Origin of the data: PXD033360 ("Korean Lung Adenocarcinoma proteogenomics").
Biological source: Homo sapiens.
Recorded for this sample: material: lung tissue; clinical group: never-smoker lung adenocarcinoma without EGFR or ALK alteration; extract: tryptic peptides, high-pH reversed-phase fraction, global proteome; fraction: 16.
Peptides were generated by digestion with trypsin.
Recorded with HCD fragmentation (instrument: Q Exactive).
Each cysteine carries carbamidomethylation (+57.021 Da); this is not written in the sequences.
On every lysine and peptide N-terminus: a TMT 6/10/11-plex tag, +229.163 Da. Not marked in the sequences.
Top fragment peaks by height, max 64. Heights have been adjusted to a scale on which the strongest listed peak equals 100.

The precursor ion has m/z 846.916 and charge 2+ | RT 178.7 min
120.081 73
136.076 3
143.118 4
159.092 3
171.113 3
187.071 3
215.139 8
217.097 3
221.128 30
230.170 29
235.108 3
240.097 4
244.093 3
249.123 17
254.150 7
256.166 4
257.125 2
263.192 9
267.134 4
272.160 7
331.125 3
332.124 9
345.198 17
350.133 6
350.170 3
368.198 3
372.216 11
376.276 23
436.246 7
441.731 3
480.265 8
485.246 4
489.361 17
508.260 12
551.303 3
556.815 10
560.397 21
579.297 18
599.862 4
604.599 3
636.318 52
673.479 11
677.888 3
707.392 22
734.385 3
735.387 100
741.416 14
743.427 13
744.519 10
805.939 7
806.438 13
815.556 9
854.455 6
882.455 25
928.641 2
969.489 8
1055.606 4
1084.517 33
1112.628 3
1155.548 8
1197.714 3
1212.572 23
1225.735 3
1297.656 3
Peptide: DYAGVFSDAGLTFT 99%
Calculated mass: 1691.8246 Da
Matched intensity: 67%
Source protein: Complement C3 (C3, P01024)
Location: 634-647
Protein's organism: Homo sapiens
Termini: one end was not made by the enzyme
Order taken from the database: L11-T12, F13-T14
Assigned peaks:
735.387: b5
120.081: immonium F
636.318: b4
1084.517: b8
230.170: intact tag
882.455: b6
1212.572: b10
707.392: a5
579.297: b3
249.123: y2-H2O
345.198: b1
508.260: b2
332.124: FSD-H2O internal
1155.548: b9
480.265: a2
215.139: LT internal
969.489: b7
254.150: GLT-H2O internal
272.160: GLT internal
350.133: FSD internal
854.455: a6
267.134: y2
143.118: GL-CO internal
136.076: immonium Y
350.170: y3-H2O
187.071: DA internal
171.113: GL internal
244.093: DAG internal
331.125: SDAG internal
235.108: YA internal
551.303: a3